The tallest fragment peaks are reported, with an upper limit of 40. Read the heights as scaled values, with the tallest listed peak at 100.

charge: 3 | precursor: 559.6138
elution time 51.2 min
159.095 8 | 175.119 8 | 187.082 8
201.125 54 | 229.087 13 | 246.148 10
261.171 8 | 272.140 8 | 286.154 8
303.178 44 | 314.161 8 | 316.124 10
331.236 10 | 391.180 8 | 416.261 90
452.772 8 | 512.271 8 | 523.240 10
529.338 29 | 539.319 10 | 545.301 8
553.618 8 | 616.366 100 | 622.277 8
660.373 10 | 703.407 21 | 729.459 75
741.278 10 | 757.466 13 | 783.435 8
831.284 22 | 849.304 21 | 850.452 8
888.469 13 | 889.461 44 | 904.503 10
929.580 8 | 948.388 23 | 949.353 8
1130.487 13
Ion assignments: {"175.12": "y1", "201.13": "internal TV", "229.09": "b3", "246.15": "y2", "286.15": "y3-NH3", "303.18": "y3", "416.26": "y4", "529.34": "y5", "545.30": "y10++", "553.62": "p-H2O+++", "616.37": "y6", "729.46": "y7", "831.28": "b9-H2O", "849.30": "b9", "929.58": "y9", "948.39": "b10", "1130.49": "b12-H2O"}
Call: GGNASNSC[Carbamidomethyl]TVLSLLGAR, firm, 99%
PTMs: carbamidomethylation on C8
Monoisotopic mass: 1675.8312 Da
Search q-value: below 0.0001
Neutral mass: 1675.820 Da

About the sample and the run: The proteins were cleaved with trypsin.